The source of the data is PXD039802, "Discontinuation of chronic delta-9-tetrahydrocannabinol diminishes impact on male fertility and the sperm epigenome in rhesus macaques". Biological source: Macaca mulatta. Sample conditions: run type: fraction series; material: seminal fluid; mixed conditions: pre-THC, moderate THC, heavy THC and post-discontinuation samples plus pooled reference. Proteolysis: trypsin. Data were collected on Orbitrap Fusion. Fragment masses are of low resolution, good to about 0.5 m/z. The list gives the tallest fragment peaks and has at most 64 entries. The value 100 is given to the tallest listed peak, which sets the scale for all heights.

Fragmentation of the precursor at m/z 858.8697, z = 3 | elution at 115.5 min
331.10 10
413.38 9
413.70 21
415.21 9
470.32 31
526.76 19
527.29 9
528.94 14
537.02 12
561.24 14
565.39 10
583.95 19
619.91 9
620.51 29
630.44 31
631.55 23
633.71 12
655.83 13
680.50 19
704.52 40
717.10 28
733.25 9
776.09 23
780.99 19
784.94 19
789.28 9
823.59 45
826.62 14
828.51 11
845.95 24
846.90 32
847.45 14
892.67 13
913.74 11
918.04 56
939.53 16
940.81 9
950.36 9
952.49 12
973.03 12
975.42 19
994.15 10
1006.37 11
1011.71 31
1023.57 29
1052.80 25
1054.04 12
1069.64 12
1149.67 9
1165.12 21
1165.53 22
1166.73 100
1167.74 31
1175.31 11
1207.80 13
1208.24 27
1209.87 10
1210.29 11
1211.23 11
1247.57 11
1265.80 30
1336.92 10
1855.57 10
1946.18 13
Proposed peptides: {"[+304.2071]-LIVPVLLDAAVPAYDK[+304.2071]IR": 0.99}
Modifications: a TMTpro tag on the N-terminus and a TMTpro tag on K16 | Elemental formula: C109[13C]14H206N24[15N]4O30 | Monoisotopic mass: 2573.5806 Da | Precursor mass error: +2.6 ppm | Intensity explained: 31% | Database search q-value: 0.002 | Order not fixed by the main ion series: L1-V3, P4-V5, Y14-R18
Marked peaks: 1069.64 [y6+], 1166.73 [y7+], 1265.80 [y8+], 633.71 [y8++], 1336.92 [y9+], 704.52 [y10++], 973.03 [y15++], 630.44 [b3+], 826.62 [b5+], 1052.80 [b7+], 619.91 [b9++], 655.83 [b10++], 789.28 [b13++], 1149.67 [y7-NH3+], 470.32 [y10+++ or b6++], 583.95 [y7++ or y13+++]